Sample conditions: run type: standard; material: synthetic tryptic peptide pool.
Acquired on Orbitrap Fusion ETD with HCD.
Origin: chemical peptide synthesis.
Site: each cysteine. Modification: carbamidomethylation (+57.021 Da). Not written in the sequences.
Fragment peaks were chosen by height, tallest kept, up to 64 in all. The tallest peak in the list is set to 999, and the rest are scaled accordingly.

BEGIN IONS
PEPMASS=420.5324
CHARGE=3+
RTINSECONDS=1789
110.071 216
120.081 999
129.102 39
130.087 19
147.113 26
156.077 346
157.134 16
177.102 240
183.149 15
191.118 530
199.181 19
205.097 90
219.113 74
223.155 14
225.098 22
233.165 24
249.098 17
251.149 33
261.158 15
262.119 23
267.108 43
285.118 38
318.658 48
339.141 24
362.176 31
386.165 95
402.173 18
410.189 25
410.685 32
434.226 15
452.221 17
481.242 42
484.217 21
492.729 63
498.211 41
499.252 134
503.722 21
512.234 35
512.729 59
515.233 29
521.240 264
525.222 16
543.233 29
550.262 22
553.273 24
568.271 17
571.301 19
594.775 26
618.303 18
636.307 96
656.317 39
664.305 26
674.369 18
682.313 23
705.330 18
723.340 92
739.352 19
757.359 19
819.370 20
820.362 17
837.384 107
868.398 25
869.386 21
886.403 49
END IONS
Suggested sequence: AFGFNSHLTEH (confidence 0.99)
PTMs: none
Chemical formula: C57H78N16O17
Error: +1.8 ppm
Share of listed intensity explained: 85%
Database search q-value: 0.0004
Observed mass: 1258.575 Da
Marked peaks:
m/z 156.077: y1
m/z 285.118: y2
m/z 386.165: y3
m/z 499.252: y4
m/z 636.307: y5
m/z 318.658: y5++
m/z 723.340: y6
m/z 362.176: y6++
m/z 837.384: y7
m/z 492.729: y8++
m/z 521.240: y9++
m/z 594.775: y10++
m/z 219.113: b2
m/z 267.108: y2-H2O
m/z 481.242: y4-H2O
m/z 618.303: y5-H2O
m/z 705.330: y6-H2O
m/z 819.370: y7-H2O
m/z 820.362: y7-NH3
m/z 410.189: y7-H2O++
m/z 410.685: y7-NH3++
m/z 484.217: y8-NH3++
m/z 512.234: y9-H2O++
m/z 512.729: y9-NH3++
m/z 191.118: a2
m/z 177.102: FG-CO internal
m/z 205.097: FG internal
m/z 223.155: HL-CO internal
m/z 225.098: SH internal
m/z 251.149: HL internal
m/z 262.119: FN internal
m/z 339.141: NSH internal
m/z 452.221: NSHL internal
m/z 110.071: imm. H
m/z 120.081: imm. F